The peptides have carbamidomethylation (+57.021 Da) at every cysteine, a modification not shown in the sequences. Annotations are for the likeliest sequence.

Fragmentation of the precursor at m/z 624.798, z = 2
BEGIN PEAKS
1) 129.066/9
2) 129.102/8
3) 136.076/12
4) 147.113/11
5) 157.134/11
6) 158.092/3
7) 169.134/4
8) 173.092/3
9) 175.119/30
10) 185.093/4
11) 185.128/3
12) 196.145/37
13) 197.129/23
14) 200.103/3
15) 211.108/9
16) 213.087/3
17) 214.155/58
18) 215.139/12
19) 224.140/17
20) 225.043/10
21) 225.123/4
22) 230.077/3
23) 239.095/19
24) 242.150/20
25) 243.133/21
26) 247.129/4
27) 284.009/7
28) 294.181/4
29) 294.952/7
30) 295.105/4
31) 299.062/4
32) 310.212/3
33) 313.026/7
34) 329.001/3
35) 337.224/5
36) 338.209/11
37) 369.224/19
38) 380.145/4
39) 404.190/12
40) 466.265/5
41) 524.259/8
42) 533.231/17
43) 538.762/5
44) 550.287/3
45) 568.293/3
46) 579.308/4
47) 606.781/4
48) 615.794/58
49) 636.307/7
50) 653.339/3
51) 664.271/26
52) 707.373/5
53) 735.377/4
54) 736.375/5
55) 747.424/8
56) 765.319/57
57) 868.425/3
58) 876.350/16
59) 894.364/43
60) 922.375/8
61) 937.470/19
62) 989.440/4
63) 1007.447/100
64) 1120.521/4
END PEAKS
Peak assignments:
y8 1007.45
prec-H2O++ 615.79
a2 214.16
y6 765.32
y7 894.36
y1 175.12
y5 664.27
int. LE 243.13
b2 242.15
b2-H2O 224.14
y4 533.23
y7-H2O 876.35
int. LE-CO 215.14
y3 404.19
b3-NH3 338.21
b4-H2O 466.27
b3-H2O 337.22
y9 1120.52
y8-H2O 989.44
b2-NH3 225.12
b5-NH3 568.29
int. ND 230.08
y1-NH3 158.09
Rank 1: QILETMQ[Deamidated]NDR
Estimated confidence: 98%
Modifications: deamidation on Q7 | Calculated mass: 1247.5816 Da | Matched intensity: 62% | Bonds covered: 8 of 9 | Source protein: Golgin subfamily A member 2 (GOLGA2, Q08379) | Location: 523-532 | Order taken from the database: N8-D9

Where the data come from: Organism of origin: Homo sapiens. The peptides come from proteins digested with trypsin. Frag. method: HCD.